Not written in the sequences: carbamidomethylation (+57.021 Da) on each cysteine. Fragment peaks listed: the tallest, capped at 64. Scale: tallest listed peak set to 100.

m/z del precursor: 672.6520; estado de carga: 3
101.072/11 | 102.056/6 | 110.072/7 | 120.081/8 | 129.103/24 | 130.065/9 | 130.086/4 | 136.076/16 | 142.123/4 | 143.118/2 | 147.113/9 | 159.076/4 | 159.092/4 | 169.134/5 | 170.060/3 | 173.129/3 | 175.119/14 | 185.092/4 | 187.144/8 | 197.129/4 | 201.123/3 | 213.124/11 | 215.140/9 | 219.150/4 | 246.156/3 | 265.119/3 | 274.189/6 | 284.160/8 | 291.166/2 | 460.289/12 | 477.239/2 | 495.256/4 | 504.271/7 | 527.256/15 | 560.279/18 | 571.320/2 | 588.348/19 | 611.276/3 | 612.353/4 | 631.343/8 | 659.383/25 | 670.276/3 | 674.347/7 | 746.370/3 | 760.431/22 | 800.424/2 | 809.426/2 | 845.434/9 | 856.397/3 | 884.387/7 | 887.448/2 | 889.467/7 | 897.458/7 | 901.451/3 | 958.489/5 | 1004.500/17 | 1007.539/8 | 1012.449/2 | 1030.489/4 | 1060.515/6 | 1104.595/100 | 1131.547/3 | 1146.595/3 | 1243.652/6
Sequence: LTGSHDSWQDETAQSVVR
Confidence: secure
Mods: none
Chemical formula: C84H130N26O32
Intensity explained: 35%
Cleavages seen: 11 of 17
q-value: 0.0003
Organism: Trypanosoma brucei
Stretches of unproven order: L1-T2, G3-D6, S7-W8, S15-V16
Fragment annotation: 175.119 -> y1; 274.189 -> y2; 460.289 -> y4; 588.348 -> y5; 659.383 -> y6; 760.431 -> y7; 889.467 -> y8; 1004.500 -> y9; 215.140 -> b2; 611.276 -> b6; 884.387 -> b8; 1012.449 -> b9; 571.320 -> y5-17; 197.129 -> b2-18; 670.276 -> b12-18(2+); 187.144 -> a2; 856.397 -> a8; 101.072 -> immonium Q; 102.056 -> immonium E; 110.072 -> immonium H; 159.092 -> immonium W

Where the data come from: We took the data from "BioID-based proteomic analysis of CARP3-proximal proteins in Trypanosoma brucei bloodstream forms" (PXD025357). The sample is from Trypanosoma brucei. The sample: material: cells; time: bloodstream form. Protein cleavage by trypsin. MS instrument: Q Exactive. Fragment peaks have been charge-reduced to 1+ wherever their charge could be determined.